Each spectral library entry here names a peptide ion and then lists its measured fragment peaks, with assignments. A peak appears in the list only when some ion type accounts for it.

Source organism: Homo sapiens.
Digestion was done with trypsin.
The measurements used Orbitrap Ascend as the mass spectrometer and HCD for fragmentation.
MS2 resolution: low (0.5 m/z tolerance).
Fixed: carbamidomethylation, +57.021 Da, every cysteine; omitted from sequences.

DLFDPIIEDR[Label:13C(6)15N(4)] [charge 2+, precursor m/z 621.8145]
185.1  8 y1, 201.1  48 a2, 211.1  3 b2-H2O, 229.1  15 b2, 300.0  5 y2, 376.6  20 y6²⁺,
429.2  6 y3, 473.1  2 b4-H2O, 542.3  15 y4, 655.4  7 y5, 734.4  3 y6-H2O, 752.5  100 y6,
753.4  2 y6 13C, 849.5  2 y7-H2O, 867.5  26 y7, 1014.5  24 y8
How sure: secure, 99%

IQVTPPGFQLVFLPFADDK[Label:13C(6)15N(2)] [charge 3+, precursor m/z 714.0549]
225.1  7 b2-NH3, 242.1  27 b2, 270.1  9 y2, 341.2  14 b3, 385.2  6 y3, 420.7  9 b8²⁺,
424.3  7 b4-H2O, 442.2  25 b4, 456.2  13 y4, 541.4  10 b10²⁺, 603.3  7 y5, 675.4  6 b7-H2O,
682.3  8 y6-H2O, 693.4  31 b7, 694.5  10 b7 13C, 700.4  100 y6, 701.3  17 y6 13C, 795.4  7 y7-H2O,
813.5  23 y7, 840.5  36 b8, 841.5  10 b8 13C, 850.1  24 y15²⁺, 960.6  57 y8, 961.6  11 y8 13C,
968.5  31 b9, 969.6  8 b9 13C, 1059.6  30 y9, 1081.7  17 b10, 1172.6  12 y10
How sure: secure, 99%